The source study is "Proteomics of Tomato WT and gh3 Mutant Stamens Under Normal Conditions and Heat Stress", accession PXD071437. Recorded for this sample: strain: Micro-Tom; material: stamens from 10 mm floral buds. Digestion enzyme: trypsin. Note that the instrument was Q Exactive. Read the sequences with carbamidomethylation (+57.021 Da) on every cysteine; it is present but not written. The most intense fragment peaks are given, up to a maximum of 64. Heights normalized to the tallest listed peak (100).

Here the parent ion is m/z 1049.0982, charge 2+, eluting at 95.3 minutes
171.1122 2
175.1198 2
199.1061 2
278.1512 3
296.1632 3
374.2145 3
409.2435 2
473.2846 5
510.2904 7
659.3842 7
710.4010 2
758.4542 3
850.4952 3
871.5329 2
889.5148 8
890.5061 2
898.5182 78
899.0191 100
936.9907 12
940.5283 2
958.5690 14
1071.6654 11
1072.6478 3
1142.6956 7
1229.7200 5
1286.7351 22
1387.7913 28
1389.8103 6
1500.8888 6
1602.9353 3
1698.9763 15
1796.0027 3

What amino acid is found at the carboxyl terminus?
R (arginine).

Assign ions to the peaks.
171.1122: int. TP-CO; 175.1198: y1; 199.1061: int. TP; 278.1512: int. TPP-H2O; 296.1632: int. TPP; 374.2145: y3; 409.2435: int. PPTL; 473.2846: y4; 510.2904: int. PPTLT; 659.3842: y6; 710.4010: b7; 758.4542: y7; 871.5329: y8; 889.5148: y18-H2O^2; 898.5182: y18^2; 899.0191: y18^2 13C; 940.5283: y19-NH3^2; 958.5690: y9; 1071.6654: y10; 1142.6956: y11; 1229.7200: y12; 1286.7351: y13; 1387.7913: y14; 1500.8888: y15; 1698.9763: y17; 1796.0027: y18

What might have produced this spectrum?
LSTPPTLTGSAISLVSVVQAR - 99%

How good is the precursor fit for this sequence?
Theory gives m/z 1049.0993; the error is then -1.1 ppm.